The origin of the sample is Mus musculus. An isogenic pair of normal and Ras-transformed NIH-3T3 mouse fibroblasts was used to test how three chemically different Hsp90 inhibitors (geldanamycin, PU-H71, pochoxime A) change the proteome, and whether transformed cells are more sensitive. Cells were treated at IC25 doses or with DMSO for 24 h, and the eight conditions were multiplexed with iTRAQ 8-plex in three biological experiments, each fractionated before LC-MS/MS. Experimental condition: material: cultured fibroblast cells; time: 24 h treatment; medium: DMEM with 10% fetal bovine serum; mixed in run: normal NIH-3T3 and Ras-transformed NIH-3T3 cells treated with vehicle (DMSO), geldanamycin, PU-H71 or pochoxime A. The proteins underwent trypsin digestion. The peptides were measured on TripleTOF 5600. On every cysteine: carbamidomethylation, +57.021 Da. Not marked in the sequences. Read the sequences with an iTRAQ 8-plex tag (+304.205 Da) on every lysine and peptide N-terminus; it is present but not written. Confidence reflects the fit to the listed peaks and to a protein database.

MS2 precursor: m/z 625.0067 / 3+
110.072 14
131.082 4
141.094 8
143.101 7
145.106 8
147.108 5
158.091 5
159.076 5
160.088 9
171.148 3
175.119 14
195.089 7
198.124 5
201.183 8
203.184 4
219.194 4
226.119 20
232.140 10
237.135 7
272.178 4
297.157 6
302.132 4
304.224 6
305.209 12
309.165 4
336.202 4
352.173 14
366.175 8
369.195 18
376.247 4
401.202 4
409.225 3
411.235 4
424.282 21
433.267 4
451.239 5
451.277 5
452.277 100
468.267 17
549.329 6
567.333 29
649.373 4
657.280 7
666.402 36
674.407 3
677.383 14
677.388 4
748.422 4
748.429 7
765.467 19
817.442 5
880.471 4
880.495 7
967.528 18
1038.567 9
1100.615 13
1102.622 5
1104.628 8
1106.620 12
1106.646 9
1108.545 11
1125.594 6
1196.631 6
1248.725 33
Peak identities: b1 452.28, y6 666.40, y5 567.33, a1 424.28, y4-NH3²⁺ 226.12, y7 765.47, y3 369.20, y9 967.53, y4 468.27, Imm-H 110.07, y1 175.12, y3-NH3 352.17, tag ion 305.21, b8 1108.55, y2 232.14, y10 1038.57, y8 880.50, b4 748.43, internal-VH 237.14, y12 1196.63, y11 1125.59, b2 549.33, y1-NH3 158.09, b5-H2O 817.44, internal-AS 159.08, y4-NH3 451.24, internal-AS-CO 131.08, internal-SDV 302.13, y6-NH3 649.37, internal-SDVV 401.20, internal-VVH 336.20, b3 677.39
Best hit: FPQASASDVVVVHGR (confident)
Modified residues: only the fixed ones | Formula: C76[13C]7H133N24[15N]O24 | Precursor error: -9.5 ppm | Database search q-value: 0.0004 | Precursor neutral mass: 1871.998 Da